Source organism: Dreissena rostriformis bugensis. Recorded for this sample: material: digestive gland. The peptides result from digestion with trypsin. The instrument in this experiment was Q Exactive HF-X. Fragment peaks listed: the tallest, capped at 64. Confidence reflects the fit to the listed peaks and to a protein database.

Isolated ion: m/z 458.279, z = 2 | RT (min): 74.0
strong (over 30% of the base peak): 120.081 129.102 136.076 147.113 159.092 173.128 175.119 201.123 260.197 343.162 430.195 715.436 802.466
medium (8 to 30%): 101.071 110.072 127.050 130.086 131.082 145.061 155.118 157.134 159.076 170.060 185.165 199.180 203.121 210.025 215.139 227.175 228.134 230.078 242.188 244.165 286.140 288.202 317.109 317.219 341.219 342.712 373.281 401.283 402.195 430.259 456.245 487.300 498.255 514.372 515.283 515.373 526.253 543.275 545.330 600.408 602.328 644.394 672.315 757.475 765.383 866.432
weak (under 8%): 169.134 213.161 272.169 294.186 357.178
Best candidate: ISDNLILK (very high, 99%)
Mods: none; Bond coverage: 7 of 7; Precursor neutral mass: 914.543 Da; Residues whose order the peaks leave open: none
Peak assignments: 802.466 is y7; 430.195 is b4; 173.128 is a2; 129.102 is y1-H2O; 260.197 is y2; 147.113 is y1; 715.436 is y6; 201.123 is b2; 343.162 is int DNL; 317.109 is int SDN; 402.195 is a4; 600.408 is y5; 543.275 is b5; 373.281 is y3; 456.245 is int DNLI; 526.253 is b5-NH3; 130.086 is y1-NH3; 515.283 is a5; 341.219 is int NLI; 242.188 is y2-H2O